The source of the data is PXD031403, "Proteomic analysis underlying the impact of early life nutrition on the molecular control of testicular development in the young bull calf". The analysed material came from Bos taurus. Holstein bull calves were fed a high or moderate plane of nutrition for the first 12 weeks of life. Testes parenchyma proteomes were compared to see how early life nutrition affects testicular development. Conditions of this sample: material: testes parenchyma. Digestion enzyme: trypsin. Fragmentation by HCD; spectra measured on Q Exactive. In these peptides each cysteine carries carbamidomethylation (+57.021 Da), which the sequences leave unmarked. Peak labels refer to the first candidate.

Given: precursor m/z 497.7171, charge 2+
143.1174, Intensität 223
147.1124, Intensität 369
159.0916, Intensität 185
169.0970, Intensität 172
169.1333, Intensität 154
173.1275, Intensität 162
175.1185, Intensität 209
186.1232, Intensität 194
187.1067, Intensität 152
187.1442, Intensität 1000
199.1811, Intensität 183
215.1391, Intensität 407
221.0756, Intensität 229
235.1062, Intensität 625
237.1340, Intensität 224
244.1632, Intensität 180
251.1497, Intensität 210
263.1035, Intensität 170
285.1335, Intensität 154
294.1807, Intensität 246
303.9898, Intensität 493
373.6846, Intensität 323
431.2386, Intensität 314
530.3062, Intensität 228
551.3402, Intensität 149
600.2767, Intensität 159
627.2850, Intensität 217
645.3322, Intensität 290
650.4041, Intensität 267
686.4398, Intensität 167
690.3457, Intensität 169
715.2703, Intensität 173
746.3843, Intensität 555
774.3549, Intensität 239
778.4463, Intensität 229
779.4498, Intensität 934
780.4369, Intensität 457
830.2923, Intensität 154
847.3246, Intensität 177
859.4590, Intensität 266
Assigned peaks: y2 at 221.0756, a2 at 235.1062, b2 at 263.1035, b5 at 627.2850, b6 at 774.3549
Candidates, best first:
1. DFLHNFSD	90%
Modifications: none; Calculated mass: 993.4192 Da; Intensity explained: 13%; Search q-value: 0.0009; Organism: Bos taurus; Observed mass: 993.420 Da